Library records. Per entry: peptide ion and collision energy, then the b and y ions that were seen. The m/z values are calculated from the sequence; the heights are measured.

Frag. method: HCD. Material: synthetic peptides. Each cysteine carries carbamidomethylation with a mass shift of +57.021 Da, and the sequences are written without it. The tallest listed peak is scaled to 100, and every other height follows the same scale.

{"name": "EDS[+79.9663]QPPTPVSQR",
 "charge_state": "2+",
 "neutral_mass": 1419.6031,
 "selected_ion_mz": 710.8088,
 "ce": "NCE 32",
 "peaks": {"175.119": [5, "y1"],"245.077": [6, "b2"],"303.178": [2, "y2"],"390.210": [13, "y3"],"392.719": [6, "y7 2+"],"441.246": [77, "y8 2+"],"540.134": [1, "b4"],"586.331": [49, "y5"],"687.378": [7, "y6"],"784.431": [42, "y7"],"881.484": [100, "y8"],"1009.543": [2, "y9"]}}

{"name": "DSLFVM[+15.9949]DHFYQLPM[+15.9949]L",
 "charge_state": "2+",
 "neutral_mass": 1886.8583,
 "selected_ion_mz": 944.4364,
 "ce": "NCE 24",
 "peaks": {"279.137": [3, "y2"],"316.150": [1, "b3"],"376.190": [100, "y3"],"463.219": [2, "b4"],"489.274": [10, "y4"],"617.333": [2, "y5"],"700.303": [4, "b11 2+"],"756.845": [4, "b12 2+"],"805.371": [3, "b13 2+"],"878.889": [3, "b14 2+"],"1108.477": [2, "b9"],"1271.540": [6, "b10"],"1326.586": [2, "y10"],"1399.599": [12, "b11"],"1425.654": [1, "y11"],"1512.683": [60, "b12"]}}

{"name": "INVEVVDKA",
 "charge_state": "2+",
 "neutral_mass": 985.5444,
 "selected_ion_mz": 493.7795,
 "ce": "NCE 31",
 "peaks": {"218.150": [27, "y2"],"228.134": [100, "b2"],"327.203": [13, "b3"],"333.177": [38, "y3"],"380.216": [1, "y7 2+"],"432.245": [37, "y4"],"456.245": [7, "b4"],"531.314": [46, "y5"],"555.314": [4, "b5"],"660.356": [48, "y6"],"759.425": [58, "y7"],"769.409": [3, "b7"],"873.468": [47, "y8"]}}

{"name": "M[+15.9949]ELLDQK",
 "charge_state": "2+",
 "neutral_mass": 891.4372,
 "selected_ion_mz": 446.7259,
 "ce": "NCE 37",
 "peaks": {"147.113": [67, "y1"],"275.171": [100, "y2"],"277.085": [71, "b2"],"390.169": [29, "b3"],"390.198": [64, "y3"],"503.282": [69, "y4"],"616.366": [36, "y5"],"745.409": [10, "y6"]}}

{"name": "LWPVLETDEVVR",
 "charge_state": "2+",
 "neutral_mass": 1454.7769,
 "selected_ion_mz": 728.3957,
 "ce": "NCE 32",
 "peaks": {"175.119": [8, "y1"],"274.187": [3, "y2"],"300.171": [26, "b2"],"373.256": [4, "y3"],"397.223": [2, "b3"],"480.753": [1, "y8 2+"],"502.298": [14, "y4"],"578.814": [44, "y10 2+"],"617.325": [7, "y5"],"671.854": [2, "y11 2+"],"718.373": [27, "y6"],"847.416": [38, "y7"],"960.500": [91, "y8"],"1059.568": [21, "y9"],"1156.621": [100, "y10"]}}

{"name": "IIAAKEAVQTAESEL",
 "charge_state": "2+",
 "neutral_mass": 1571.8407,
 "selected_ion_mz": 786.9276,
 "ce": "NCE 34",
 "peaks": {"132.102": [15, "y1"],"227.175": [100, "b2"],"261.145": [10, "y2"],"298.213": [43, "b3"],"348.177": [14, "y3"],"369.250": [16, "b4"],"462.779": [8, "b9 2+"],"477.219": [3, "y4"],"497.345": [7, "b5"],"513.303": [13, "b10 2+"],"548.256": [2, "y5"],"548.822": [2, "b11 2+"],"626.387": [19, "b6"],"649.304": [1, "y6"],"697.424": [29, "b7"],"777.362": [2, "y7"],"796.493": [25, "b8"],"924.551": [12, "b9"],"1025.599": [5, "b10"],"1096.636": [4, "b11"],"1204.606": [1, "y11"],"1225.679": [3, "b12"],"1275.643": [2, "y12"],"1312.711": [1, "b13"],"1346.680": [4, "y13"]}}

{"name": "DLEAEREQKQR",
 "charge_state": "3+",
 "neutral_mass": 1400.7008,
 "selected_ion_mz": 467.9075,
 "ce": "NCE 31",
 "peaks": {"175.119": [3, "y1"],"229.118": [9, "b2"],"358.161": [2, "b3"],"422.741": [4, "y6 2+"],"487.262": [7, "y7 2+"],"522.781": [43, "y8 2+"],"587.302": [100, "y9 2+"],"643.844": [2, "y10 2+"]}}

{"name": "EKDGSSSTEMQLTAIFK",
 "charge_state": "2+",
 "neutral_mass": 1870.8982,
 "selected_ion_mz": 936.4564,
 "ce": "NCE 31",
 "peaks": {"147.113": [33, "y1"],"258.145": [8, "b2"],"294.181": [100, "y2"],"373.172": [17, "b3"],"407.265": [29, "y3"],"478.302": [33, "y4"],"579.350": [33, "y5"],"692.434": [21, "y6"],"733.327": [17, "b14 2+"],"820.493": [12, "y7"],"863.404": [4, "b16 2+"],"871.935": [17, "y16 2+"],"921.380": [4, "b9"],"951.533": [17, "y8"],"1080.576": [21, "y9"],"1180.479": [4, "b11"],"1181.623": [17, "y10"],"1268.656": [25, "y11"],"1293.563": [4, "b12"],"1355.688": [21, "y12"],"1442.720": [8, "y13"],"1465.647": [4, "b14"],"1499.741": [17, "y14"],"1578.732": [12, "b15"],"1614.768": [25, "y15"]}}

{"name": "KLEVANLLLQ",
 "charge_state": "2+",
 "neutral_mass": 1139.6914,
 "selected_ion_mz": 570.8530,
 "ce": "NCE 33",
 "peaks": {"147.076": [100, "y1"],"242.186": [1, "b2"],"260.160": [57, "y2"],"328.192": [2, "b6 2+"],"371.229": [3, "b3"],"373.245": [1, "y3"],"384.734": [5, "b7 2+"],"441.276": [1, "b8 2+"],"470.297": [5, "b4"],"541.334": [4, "b5"],"655.377": [16, "b6"],"671.409": [2, "y6"],"768.461": [34, "b7"],"881.545": [39, "b8"],"994.630": [16, "b9"]}}

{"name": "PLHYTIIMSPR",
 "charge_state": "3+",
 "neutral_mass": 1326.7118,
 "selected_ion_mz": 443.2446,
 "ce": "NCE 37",
 "peaks": {"175.119": [35, "y1"],"211.144": [2, "b2"],"272.172": [18, "y2"],"306.661": [8, "b5 2+"],"348.203": [40, "b3"],"359.204": [40, "y3"],"490.244": [100, "y4"],"511.266": [12, "b4"],"603.328": [51, "y5"],"612.314": [18, "b5"],"716.412": [8, "y6"],"725.398": [5, "b6"]}}